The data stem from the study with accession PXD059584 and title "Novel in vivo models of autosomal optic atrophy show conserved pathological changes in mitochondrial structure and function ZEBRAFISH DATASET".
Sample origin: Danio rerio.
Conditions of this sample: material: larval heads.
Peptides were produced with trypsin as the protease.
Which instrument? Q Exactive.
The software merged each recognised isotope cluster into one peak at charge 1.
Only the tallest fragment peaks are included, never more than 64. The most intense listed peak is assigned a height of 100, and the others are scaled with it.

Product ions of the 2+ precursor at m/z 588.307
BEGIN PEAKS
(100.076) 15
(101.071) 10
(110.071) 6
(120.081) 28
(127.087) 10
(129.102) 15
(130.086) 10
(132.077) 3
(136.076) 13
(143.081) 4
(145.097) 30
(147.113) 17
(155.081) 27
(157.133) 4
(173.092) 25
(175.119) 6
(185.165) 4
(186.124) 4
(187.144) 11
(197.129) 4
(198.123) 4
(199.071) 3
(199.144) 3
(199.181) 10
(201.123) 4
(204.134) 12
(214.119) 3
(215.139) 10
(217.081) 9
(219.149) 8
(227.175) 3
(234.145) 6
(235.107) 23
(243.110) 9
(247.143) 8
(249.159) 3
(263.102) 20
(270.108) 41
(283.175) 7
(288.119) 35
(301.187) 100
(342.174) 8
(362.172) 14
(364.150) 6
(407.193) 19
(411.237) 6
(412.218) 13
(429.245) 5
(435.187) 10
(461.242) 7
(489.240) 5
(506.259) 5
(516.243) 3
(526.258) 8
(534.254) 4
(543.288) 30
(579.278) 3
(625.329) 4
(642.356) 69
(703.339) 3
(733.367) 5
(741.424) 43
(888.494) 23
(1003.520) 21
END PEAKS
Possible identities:
1. ATDFVVNQPGK - high, 99%
PTMs: none | Molecular formula: C52H82N14O17 | Calculated monoisotopic mass: 1174.5982 Da | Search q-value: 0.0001 | Protein match: Isocitrate dehydrogenase [NADP] (idh2, Q7ZUP6) | Residues: 179-189 | Species: Danio rerio
Fragment ions:
* 147.113 = y(1)
* 204.134 = y(2)
* 301.187 = y(3)
* 429.245 = y(4)
* 543.288 = y(5)
* 642.356 = y(6)
* 741.424 = y(7)
* 888.494 = y(8)
* 1003.520 = y(9)
* 173.092 = b(2)
* 288.119 = b(3)
* 435.187 = b(4)
* 534.254 = b(5)
* 129.102 = y(1)-H2O
* 130.086 = y(1)-NH3
* 186.124 = y(2)-H2O
* 283.175 = y(3)-H2O
* 411.237 = y(4)-H2O
* 412.218 = y(4)-NH3
* 526.258 = y(5)-NH3
* 625.329 = y(6)-NH3
* 155.081 = b(2)-H2O
* 270.108 = b(3)-H2O
* 516.243 = b(5)-H2O
* 145.097 = a(2)
* 407.193 = a(4)
* 506.259 = a(5)
* 199.071 = internal-TD-H2O
* 199.144 = internal-VV
* 214.119 = internal-VN
* 217.081 = internal-TD
* 219.149 = internal-FV-CO
* 235.107 = internal-DF-CO
* 243.110 = internal-NQ
* 247.143 = internal-FV
* 263.102 = internal-DF
* 342.174 = internal-VNQ
* 362.172 = internal-DFV
* 364.150 = internal-TDF
* 461.242 = internal-DFVV
* 101.071 = immonium Q
* 120.081 = immonium F